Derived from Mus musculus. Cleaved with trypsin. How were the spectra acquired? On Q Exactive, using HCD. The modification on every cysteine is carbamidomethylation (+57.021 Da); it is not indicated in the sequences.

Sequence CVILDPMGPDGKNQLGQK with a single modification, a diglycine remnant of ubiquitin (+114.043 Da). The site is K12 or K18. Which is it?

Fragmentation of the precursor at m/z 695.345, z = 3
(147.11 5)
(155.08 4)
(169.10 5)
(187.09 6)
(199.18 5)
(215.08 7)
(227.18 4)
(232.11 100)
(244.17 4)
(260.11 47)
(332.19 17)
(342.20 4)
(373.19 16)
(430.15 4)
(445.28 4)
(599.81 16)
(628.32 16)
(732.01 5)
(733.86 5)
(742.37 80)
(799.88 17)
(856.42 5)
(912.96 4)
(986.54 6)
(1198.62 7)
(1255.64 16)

The modification is located at K12, i.e. CVILDPMGPDGK[+114.0429]NQLGQK. Ion evidence (y(1)+ at 147.11, y(3)+ at 332.19 and y(4)+ at 445.28) fits K12, not K18.

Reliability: secure
Ions assigned: 232.11 a(2)+; 742.37 y(13)++; 260.11 b(2)+; 332.19 y(3)+; 799.88 y(14)++; 628.32 y(11)++; 373.19 b(3)+; 1255.64 y(11)+; 599.81 y(10)++; 1198.62 y(10)+; 986.54 y(8)+; 856.42 y(15)++; 147.11 y(1)+; 199.18 internal IL-CO; 445.28 y(4)+; 342.20 internal ILD; 227.18 internal IL; 155.08 internal GP